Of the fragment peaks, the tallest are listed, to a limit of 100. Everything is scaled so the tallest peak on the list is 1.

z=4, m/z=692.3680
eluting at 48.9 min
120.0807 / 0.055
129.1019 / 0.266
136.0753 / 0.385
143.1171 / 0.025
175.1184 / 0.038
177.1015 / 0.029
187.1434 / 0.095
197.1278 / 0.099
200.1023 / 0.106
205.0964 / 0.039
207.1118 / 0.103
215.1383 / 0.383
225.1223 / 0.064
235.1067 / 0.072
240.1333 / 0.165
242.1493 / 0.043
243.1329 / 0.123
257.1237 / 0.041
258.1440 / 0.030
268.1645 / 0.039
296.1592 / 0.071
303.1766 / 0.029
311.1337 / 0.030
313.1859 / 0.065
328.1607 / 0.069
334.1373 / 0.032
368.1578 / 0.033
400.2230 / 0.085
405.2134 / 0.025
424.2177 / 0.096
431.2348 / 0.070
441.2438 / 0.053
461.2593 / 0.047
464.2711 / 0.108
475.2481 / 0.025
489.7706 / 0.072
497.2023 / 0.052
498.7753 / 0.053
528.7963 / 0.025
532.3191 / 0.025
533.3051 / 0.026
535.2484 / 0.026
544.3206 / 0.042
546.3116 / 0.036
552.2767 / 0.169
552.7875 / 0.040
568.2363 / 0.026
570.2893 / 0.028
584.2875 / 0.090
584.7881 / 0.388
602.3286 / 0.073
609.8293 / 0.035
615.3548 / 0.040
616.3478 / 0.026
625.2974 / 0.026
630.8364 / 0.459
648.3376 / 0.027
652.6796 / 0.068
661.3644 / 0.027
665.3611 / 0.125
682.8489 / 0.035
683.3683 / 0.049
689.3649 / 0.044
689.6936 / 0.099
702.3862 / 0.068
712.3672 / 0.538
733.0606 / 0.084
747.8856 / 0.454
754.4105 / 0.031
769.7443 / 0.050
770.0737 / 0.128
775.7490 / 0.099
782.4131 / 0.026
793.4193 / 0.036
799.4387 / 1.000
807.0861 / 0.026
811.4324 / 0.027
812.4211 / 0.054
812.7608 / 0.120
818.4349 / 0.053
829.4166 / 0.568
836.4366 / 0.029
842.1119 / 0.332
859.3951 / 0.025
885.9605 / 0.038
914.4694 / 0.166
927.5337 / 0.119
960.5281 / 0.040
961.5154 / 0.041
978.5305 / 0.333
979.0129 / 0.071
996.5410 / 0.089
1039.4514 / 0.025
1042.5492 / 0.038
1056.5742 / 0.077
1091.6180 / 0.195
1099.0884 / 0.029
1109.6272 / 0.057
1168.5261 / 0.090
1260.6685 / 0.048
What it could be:
#1 [+43.0058]-LREDLLRGIYAYGFEKPSAIQQR, probability 99%
Mods: carbamylation on the N-terminus
Elemental formula: C124H196N36O36
Theoretical neutral mass: 2765.4613 Da
Bonds covered: 17 of 22
Source protein: Eukaryotic initiation factor 4A-III (EIF4A3, P38919)
Residues: 45-67
Species: Homo sapiens
Order taken from the database: L1-E3, D4-R7
Ions assigned:
* 120.0807 = imm(F)
* 129.1019 = a1
* 136.0753 = imm(Y)
* 175.1184 = y1
* 177.1015 = int GF-CO
* 205.0964 = int GF
* 207.1118 = int YA-CO
* 235.1067 = int YA
* 240.1333 = int EK-H2O
* 242.1493 = int IQ
* 257.1237 = int QQ
* 258.1440 = int EK
* 303.1766 = y2
* 313.1859 = int KPS
* 334.1373 = int GFE
* 368.1578 = int YGF
* 400.2230 = y7^2+
* 405.2134 = int FEK
* 431.2348 = y3
* 441.2438 = int AIQQ
* 464.2711 = y8^2+
* 475.2481 = y12^3+
* 489.7706 = b8-H2O^2+
* 497.2023 = int YGFE
* 528.7963 = y9^2+
* 544.3206 = y4
* 602.3286 = y10^2+
* 615.3548 = y5
* 630.8364 = y11^2+
* 702.3862 = y6
* 712.3672 = y12^2+
* 747.8856 = y13^2+
* 775.7490 = y20^3+
* 782.4131 = b13^2+
* 799.4387 = y7
* 829.4166 = y14^2+
* 885.9605 = y15^2+
* 914.4694 = y16^2+
* 927.5337 = y8
* 1056.5742 = y9
* 1091.6180 = b9-H2O
* 1260.6685 = y11

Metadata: Species sampled: Homo sapiens. Fragmentation type: HCD.